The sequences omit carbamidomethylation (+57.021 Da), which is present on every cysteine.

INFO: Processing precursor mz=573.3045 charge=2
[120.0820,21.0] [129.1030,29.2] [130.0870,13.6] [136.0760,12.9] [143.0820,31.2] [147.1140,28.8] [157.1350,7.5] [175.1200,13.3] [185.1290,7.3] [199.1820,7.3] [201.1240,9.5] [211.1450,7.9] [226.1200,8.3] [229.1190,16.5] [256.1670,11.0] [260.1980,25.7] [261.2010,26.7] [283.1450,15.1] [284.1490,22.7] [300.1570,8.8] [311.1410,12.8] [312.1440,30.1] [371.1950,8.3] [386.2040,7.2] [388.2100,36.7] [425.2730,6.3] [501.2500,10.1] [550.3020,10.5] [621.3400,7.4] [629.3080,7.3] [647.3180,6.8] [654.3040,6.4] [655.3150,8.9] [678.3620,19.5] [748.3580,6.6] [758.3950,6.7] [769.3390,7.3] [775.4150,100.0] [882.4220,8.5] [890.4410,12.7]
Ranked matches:
- AALDPGAFQQK 99%
Modifications: none
Elemental formula: C51H80N14O16
Precursor mass error: +5.9 ppm
Intensity explained: 65%
Bond coverage: 7 of 10
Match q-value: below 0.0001
Observed mass: 1144.594 Da
Peak identities: 775.4150: y7+ | 388.2100: y7++ | 143.0820: b2+ | 129.1030: y1-H2O+ | 147.1140: y1+ | 120.0820: immonium F | 678.3620: y6+ | 229.1190: int. LD | 130.0870: y1-NH3+ | 890.4410: y8+ | 256.1670: b3+ | 550.3020: y4+ | 501.2500: int. PGAFQ | 201.1240: int. LD-CO | 300.1570: int. ALD | 371.1950: b4+ | 226.1200: int. PGA | 157.1350: int. AL-CO | 621.3400: y5+ | 629.3080: int. PGAFQQ | 185.1290: int. AL | 386.2040: y3-NH3+ | 758.3950: y7-NH3+

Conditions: In terms of species, the sample is from Arabidopsis thaliana. Recorded for this sample: strain: Col-0; genotype: wild type; material: seedlings (cotyledons); treatment: lincomycin; time: 6 days after sowing; extract: soluble protein fraction. Protein cleavage by trypsin. MS used: Q Exactive.